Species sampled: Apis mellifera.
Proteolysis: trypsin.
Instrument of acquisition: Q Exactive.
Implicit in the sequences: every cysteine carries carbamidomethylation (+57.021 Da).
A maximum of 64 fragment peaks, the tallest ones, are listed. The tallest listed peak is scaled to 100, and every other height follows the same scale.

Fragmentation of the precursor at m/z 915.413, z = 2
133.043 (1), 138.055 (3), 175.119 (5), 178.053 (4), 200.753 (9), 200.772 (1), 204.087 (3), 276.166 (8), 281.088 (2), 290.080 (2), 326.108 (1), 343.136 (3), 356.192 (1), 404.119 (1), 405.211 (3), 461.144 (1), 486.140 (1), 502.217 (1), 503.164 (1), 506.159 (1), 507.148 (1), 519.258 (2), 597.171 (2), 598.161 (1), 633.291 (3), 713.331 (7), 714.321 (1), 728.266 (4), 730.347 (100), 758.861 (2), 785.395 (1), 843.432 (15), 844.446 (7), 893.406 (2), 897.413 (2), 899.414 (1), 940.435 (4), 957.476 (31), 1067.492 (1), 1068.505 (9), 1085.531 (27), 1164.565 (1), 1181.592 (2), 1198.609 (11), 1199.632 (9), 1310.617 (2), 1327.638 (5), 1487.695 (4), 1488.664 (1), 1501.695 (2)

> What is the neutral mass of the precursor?
By the relation M = (m/z − 1.00728) × 2, M is 1828.811 Da.

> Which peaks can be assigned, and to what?
y1	175.12
y2	276.17
y3	405.21
y4	519.26
y5	633.29
y6	730.35
y7	843.43
y8	957.48
y9	1085.53
y10	1198.61
y11	1327.64
y12	1487.70
b4	343.14
b5	503.16
y4-17	502.22
y6-17	713.33
y8-17	940.44
y9-17	1068.51
y10-17	1181.59
y11-17	1310.62
b4-17	326.11
b5-17	486.14
b7-17	728.27
internal-CE	290.08
internal-LQN	356.19
internal-GNCE	461.14
imm(C(cam))	133.04

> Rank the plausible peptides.
1. GNGNCELQNLPNNETR | 0.99

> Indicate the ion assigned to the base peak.
Ion y6 is the peak at m/z 730.347: the last 6 residues (PNNETR), charge 1+.

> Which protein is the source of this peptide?
Ester hydrolase C11orf54 homolog (411385, A0A7M7R7E1), residues 143 to 158.

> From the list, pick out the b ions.
b4 and b5.

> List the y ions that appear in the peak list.
y1, y2, y3, y4, y5, y6, y7, y8, y9, y10, y11 and y12.